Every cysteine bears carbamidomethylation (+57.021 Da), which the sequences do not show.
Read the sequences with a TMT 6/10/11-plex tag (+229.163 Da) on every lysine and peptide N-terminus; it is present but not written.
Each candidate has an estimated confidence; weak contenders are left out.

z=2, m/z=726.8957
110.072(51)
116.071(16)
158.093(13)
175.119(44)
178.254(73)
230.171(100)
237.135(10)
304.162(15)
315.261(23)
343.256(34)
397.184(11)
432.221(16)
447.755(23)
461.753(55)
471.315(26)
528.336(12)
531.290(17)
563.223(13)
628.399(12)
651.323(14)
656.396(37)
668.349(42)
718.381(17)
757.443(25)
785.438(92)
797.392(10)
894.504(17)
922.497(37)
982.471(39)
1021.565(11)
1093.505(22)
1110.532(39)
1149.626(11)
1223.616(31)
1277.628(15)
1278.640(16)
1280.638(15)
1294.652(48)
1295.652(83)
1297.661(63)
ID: LQGQEHVQER [0.99]
Elemental formula: C58[13C]4H102N19[15N]O20; Mass error: +5.8 ppm; Intensity explained: 67%; Bond coverage: 9 of 9; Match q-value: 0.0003; Organism: Desulfitobacterium hafniense; Precursor neutral mass: 1451.777 Da
Matched peaks:
110.072(51) <Imm-H>
116.071(16) <?>
158.093(13) <y1-NH3>
175.119(44) <y1>
178.254(73) <?>
230.171(100) <intact tag>
237.135(10) <internal-HV>
304.162(15) <y2>
315.261(23) <a1>
343.256(34) <b1>
397.184(11) <?>
432.221(16) <y3>
447.755(23) <?>
461.753(55) <b6^2>
471.315(26) <b2>
528.336(12) <b3>
531.290(17) <y4>
563.223(13) <?>
628.399(12) <a4>
651.323(14) <y5-NH3>
656.396(37) <b4>
668.349(42) <y5>
718.381(17) <precursor-NH3^2>
757.443(25) <a5>
785.438(92) <b5>
797.392(10) <y6>
894.504(17) <a6>
922.497(37) <b6>
982.471(39) <y8>
1021.565(11) <b7>
1093.505(22) <y9-NH3>
1110.532(39) <y9>
1149.626(11) <b8>
1223.616(31) <?>
1277.628(15) <?>
1278.640(16) <?>
1280.638(15) <?>
1294.652(48) <?>
1295.652(83) <?>
1297.661(63) <?>

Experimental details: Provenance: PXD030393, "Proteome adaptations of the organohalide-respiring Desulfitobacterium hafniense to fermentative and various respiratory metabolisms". Organism: Desulfitobacterium hafniense DCB-2. Sample details: strain: DCB-2; material: cells; extract: OFF-Gel peptide fraction; fraction: 05. The peptides result from digestion with trypsin. Peptides were fragmented with HCD and the spectra were recorded on Orbitrap Fusion Lumos.